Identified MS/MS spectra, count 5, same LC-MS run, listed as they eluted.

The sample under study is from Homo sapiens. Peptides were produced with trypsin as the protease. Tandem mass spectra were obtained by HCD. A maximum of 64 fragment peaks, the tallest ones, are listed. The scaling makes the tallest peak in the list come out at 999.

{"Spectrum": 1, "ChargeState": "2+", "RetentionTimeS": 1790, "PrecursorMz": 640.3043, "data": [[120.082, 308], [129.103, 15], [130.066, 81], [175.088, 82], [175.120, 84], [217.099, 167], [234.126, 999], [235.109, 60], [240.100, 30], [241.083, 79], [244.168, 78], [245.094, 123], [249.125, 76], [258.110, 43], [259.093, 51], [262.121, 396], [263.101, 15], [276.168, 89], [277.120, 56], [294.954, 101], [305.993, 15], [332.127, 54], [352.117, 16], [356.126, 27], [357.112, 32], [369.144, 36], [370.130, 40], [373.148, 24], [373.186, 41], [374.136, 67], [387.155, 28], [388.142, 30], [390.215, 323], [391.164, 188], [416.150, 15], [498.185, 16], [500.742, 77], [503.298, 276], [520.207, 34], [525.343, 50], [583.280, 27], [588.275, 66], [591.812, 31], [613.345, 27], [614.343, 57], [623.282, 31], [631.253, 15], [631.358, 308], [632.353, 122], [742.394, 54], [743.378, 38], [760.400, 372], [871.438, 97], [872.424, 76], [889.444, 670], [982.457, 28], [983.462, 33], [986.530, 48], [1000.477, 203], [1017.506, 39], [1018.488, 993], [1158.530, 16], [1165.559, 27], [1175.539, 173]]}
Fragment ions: 120.082 is imm F, 175.120 is y1, 234.126 is a2, 240.100 is internal EQ-H2O, 241.083 is internal Q[Deamidated]E-H2O, 245.094 is b2-NH3, 249.125 is internal FQ[Deamidated]-CO, 258.110 is internal EQ, 259.093 is internal Q[Deamidated]E, 262.121 is b2, 276.168 is y2, 277.120 is internal FQ[Deamidated], 369.144 is internal EEQ-H2O, 373.186 is y3-NH3, 374.136 is b3-NH3, 387.155 is internal EEQ, 390.215 is y3, 391.164 is b3, 500.742 is y8-H2O^2+, 503.298 is y4, 520.207 is b4, 583.280 is y9^2+, 613.345 is y5-H2O, 631.358 is y5, 742.394 is y6-H2O, 743.378 is y6-NH3, 760.400 is y6, 871.438 is y7-H2O, 872.424 is y7-NH3, 889.444 is y7, 1000.477 is y8-H2O, 1018.488 is y8, 1165.559 is y9
Matches:
1) NFQ[Deamidated]EEQINTR: 99%
Modifications: deamidation on Q3
Elemental formula: C53H82N16O21
Calculated mass: 1278.5840 Da
Share of listed intensity explained: 80%
Backbone bonds with an ion: 9 of 9
Order taken from the database: none

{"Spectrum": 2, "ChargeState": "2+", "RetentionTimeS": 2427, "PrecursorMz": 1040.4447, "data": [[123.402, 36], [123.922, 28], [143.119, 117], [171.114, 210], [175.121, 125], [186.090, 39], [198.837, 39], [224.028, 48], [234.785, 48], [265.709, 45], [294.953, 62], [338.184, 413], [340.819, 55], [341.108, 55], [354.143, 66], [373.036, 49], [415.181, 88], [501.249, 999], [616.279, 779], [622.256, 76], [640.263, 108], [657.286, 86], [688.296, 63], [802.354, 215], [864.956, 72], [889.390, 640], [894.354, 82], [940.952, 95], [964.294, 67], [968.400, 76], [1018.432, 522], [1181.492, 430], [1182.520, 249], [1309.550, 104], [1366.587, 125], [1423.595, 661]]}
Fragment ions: 143.119 is a2, 171.114 is b2, 175.121 is y1, 186.090 is internal QG, 338.184 is y2, 415.181 is b4, 501.249 is y3, 616.279 is y4, 640.263 is b6-NH3, 657.286 is b6, 802.354 is y5, 889.390 is y6, 1018.432 is y7, 1181.492 is y8, 1309.550 is y9, 1366.587 is y10, 1423.595 is y11
Matches:
1) GLEDNQGGQYESWN[Deamidated]YYR: 99%
Modifications: deamidation on N14
Elemental formula: C91H122N24O33
Calculated mass: 2078.8606 Da
Share of listed intensity explained: 81%
Backbone bonds with an ion: 13 of 16
Order taken from the database: G1-L2, E3-D4, N5-Q6

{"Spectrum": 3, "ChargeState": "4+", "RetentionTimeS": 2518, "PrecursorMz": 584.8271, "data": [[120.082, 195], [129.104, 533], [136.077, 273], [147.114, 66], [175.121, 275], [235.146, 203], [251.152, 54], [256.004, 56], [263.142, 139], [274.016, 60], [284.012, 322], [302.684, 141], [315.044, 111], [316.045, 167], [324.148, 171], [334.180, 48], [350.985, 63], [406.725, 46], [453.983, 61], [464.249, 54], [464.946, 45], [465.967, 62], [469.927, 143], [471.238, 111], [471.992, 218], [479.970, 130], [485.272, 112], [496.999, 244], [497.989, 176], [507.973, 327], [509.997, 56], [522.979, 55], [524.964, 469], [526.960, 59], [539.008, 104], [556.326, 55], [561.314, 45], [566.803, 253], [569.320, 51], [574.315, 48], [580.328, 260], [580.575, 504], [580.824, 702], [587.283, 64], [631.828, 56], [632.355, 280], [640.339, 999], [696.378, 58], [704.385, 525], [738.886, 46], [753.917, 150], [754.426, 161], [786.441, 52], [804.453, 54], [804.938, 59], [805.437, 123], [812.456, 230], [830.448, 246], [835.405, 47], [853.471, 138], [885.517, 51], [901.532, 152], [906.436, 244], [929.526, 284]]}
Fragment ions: 120.082 is imm F, 136.077 is imm Y, 175.121 is y1, 235.146 is b5^2+, 406.725 is b8-H2O^2+, 469.927 is y10^3+, 485.272 is y7^2+, 566.803 is y8^2+, 580.328 is parent-H2O^4+, 580.575 is parent-NH3^4+, 580.824 is parent-NH3^4+ isotope, 631.828 is y9-NH3^2+, 632.355 is b6, 640.339 is y9^2+, 704.385 is y10^2+, 753.917 is y11^2+, 804.453 is y12^2+, 805.437 is y6-NH3, 812.456 is b8-H2O, 830.448 is b8, 901.532 is a9, 929.526 is b9
Matches:
1) AGIRAYPTVKFYFYERAKR: 99%
Modifications: none
Elemental formula: C111H166N30O26
Calculated mass: 2335.2590 Da
Share of listed intensity explained: 54%
Backbone bonds with an ion: 9 of 18
Order taken from the database: A1-A5, F13-K18

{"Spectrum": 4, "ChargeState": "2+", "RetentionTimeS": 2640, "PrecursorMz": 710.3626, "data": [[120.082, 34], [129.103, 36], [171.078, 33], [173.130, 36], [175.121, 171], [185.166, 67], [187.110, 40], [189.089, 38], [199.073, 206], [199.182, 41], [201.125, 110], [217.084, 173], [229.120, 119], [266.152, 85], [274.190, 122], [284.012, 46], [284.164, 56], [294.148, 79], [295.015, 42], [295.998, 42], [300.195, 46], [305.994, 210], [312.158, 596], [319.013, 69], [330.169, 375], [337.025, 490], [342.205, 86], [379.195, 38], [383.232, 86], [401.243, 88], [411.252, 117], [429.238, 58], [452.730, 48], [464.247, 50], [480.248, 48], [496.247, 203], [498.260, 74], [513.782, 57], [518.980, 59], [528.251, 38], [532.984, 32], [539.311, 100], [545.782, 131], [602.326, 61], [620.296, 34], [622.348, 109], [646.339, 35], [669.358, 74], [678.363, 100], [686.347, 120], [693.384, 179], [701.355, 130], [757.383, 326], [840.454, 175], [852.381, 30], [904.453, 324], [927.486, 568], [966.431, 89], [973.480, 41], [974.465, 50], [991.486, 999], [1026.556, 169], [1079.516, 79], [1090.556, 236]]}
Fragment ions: 120.082 is imm F, 173.130 is internal SL-CO, 175.121 is y1, 187.110 is internal VS, 189.089 is a2, 199.073 is b2-H2O, 201.125 is internal SL, 217.084 is b2, 274.190 is y2, 300.195 is internal SLV, 312.158 is b3-H2O, 330.169 is b3, 379.195 is y6^2+, 401.243 is a4, 411.252 is y3, 429.238 is b4, 452.730 is y7^2+, 464.247 is y8-CH4SO^2+, 496.247 is y8^2+, 498.260 is b5-H2O, 513.782 is y9-CH4SO^2+, 539.311 is y4, 545.782 is y9^2+, 602.326 is y10^2+, 622.348 is y5-CH4SO, 678.363 is parent-CH4SO^2+, 686.347 is y5, 693.384 is y6-CH4SO, 701.355 is parent-H2O^2+, 757.383 is y6, 840.454 is y7-CH4SO, 904.453 is y7, 927.486 is y8-CH4SO, 973.480 is y8-H2O, 974.465 is y8-NH3, 991.486 is y8, 1026.556 is y9-CH4SO, 1090.556 is y9
Matches:
1) ESLVSFAM[Oxidation]QHVR: 99%
Modifications: oxidation on M8
Elemental formula: C61H98N18O19S
Calculated mass: 1418.6976 Da
Share of listed intensity explained: 76%
Backbone bonds with an ion: 10 of 11
Order taken from the database: E1-S2

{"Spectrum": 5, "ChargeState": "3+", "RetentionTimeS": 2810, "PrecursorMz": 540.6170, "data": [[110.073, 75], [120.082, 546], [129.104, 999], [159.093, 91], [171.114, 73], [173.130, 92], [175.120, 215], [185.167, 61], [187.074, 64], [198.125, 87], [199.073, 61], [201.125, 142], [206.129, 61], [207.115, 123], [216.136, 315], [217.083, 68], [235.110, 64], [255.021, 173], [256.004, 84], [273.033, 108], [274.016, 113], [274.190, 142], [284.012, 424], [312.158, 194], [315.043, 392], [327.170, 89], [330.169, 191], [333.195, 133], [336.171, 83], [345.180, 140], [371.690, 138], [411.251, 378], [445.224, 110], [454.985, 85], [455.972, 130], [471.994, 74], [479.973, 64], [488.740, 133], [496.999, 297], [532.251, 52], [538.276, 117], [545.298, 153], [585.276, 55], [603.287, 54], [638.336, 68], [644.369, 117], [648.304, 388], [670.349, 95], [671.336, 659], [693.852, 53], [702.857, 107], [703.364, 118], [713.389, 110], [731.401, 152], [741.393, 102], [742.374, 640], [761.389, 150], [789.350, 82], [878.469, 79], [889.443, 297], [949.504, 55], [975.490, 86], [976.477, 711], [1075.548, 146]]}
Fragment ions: 110.073 is imm H, 120.082 is imm F, 173.130 is internal SL-CO, 175.120 is y1, 198.125 is b2-H2O, 199.073 is internal ES-H2O, 201.125 is internal SL, 206.129 is y3^2+, 207.115 is internal SF-CO, 216.136 is b2, 217.083 is internal ES, 235.110 is internal SF, 274.190 is y2, 312.158 is internal ESL-H2O, 327.170 is b3-H2O, 330.169 is internal ESL, 336.171 is y5^2+, 345.180 is b3, 371.690 is y6^2+, 411.251 is y3, 445.224 is y7^2+, 488.740 is y8^2+, 538.276 is y9^2+, 545.298 is b5, 638.336 is y11^2+, 644.369 is b6, 671.336 is y5, 693.852 is y12-H2O^2+, 702.857 is y12^2+, 703.364 is y12^2+ isotope, 713.389 is b7-H2O, 731.401 is b7, 742.374 is y6, 878.469 is b8, 889.443 is y7, 949.504 is b9, 976.477 is y8, 1075.548 is y9
Matches:
1) SKESLVSFAMQ[Deamidated]HVR: 99%
Modifications: deamidation on Q11
Elemental formula: C70H114N20O22S
Calculated mass: 1618.8137 Da
Share of listed intensity explained: 61%
Backbone bonds with an ion: 10 of 13
Order taken from the database: S1-K2, S4-L5, M10-Q11